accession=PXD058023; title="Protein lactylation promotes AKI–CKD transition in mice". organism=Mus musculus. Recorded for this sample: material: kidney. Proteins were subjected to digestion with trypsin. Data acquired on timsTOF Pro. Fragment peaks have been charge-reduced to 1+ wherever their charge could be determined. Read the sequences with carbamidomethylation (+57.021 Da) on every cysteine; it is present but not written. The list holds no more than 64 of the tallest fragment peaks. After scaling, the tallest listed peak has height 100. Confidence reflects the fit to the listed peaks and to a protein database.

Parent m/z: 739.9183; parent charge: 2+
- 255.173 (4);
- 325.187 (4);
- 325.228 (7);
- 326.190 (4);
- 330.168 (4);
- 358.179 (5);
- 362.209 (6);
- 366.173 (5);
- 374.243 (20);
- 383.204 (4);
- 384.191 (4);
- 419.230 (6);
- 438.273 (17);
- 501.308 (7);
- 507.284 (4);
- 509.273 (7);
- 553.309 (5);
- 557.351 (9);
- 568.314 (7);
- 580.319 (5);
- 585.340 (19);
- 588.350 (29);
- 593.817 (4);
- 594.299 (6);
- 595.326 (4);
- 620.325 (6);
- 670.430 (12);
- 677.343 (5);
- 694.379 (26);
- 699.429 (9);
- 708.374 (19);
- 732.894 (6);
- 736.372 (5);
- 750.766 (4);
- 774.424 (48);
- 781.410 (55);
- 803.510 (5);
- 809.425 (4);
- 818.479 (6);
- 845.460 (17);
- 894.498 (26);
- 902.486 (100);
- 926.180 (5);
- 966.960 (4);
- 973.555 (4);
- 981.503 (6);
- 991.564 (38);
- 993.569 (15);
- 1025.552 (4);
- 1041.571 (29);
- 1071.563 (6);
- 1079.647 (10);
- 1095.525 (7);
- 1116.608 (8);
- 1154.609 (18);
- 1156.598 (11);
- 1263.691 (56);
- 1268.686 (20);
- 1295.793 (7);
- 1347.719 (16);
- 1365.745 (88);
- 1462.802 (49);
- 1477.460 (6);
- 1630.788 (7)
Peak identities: y5 694.379; y6 781.410; y7 894.498; y8 1041.571; y10 1268.686; y11 1365.745; b4 438.273; b5 585.340; y4-NH3 620.325; b5-NH3 568.314; int PLN 325.187
Assignment: LPLNFLSGEK[hydroxyisobutyryl]FK
Certainty: favoured
Alternatives: LPLNFLSGEKFK[hydroxyisobutyryl] - outside chance
The peaks do not settle the modification site.
Protein match: N-alpha-acetyltransferase 15, NatA auxiliary subunit (Naa15, Q80UM3)
Location: 296-307
Taxon: Mus musculus